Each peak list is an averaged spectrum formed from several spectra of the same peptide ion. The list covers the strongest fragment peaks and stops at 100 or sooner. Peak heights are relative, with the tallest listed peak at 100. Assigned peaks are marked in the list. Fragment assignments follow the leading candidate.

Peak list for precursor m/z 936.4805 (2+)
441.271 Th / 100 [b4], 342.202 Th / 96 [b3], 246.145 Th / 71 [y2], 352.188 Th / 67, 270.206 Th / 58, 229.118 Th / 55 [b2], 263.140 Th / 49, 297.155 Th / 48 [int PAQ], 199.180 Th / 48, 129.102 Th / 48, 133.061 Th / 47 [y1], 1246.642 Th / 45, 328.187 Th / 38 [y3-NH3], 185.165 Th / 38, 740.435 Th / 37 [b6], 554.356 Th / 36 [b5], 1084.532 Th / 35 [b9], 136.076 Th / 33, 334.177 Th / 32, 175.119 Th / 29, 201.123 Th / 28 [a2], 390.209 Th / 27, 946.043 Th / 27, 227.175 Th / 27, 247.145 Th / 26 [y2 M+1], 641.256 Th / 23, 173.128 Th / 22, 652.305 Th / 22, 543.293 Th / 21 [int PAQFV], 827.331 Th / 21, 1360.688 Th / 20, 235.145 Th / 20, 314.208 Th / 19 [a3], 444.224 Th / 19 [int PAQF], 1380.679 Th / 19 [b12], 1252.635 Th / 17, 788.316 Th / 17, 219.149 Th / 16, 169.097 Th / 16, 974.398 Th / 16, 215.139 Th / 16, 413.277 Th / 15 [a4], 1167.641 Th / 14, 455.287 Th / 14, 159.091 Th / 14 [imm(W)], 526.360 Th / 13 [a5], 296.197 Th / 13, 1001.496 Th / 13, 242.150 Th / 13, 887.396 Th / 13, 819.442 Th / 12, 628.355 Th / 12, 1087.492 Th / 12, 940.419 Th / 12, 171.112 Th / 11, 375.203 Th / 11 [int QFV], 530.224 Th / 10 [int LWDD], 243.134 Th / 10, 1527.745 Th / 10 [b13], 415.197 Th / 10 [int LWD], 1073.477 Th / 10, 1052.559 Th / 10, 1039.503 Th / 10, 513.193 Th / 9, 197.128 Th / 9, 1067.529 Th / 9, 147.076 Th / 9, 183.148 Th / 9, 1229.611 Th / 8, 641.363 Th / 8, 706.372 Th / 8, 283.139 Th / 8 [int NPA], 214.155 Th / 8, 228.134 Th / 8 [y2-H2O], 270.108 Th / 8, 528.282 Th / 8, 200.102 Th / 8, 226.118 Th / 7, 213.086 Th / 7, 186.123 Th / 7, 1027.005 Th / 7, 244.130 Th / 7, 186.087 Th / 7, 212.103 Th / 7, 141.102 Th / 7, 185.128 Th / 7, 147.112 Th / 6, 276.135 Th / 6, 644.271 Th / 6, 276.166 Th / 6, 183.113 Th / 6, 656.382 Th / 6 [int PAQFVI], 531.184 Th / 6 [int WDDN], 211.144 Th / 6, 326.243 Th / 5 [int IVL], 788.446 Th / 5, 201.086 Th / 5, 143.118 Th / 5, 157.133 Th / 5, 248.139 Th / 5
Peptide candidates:
1. IDIVLWDDNPAQFVIN: very high
Modifications: none
Formula: C87H130N20O26
Theoretical neutral mass: 1870.9465 Da
Cleavages seen: 10 of 15
Source protein: Transcription termination/antitermination protein NusA (nusA, P0AFF6)
Position in protein: 271-286

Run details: The sample material stems from Escherichia coli. Peptide fragmentation: HCD.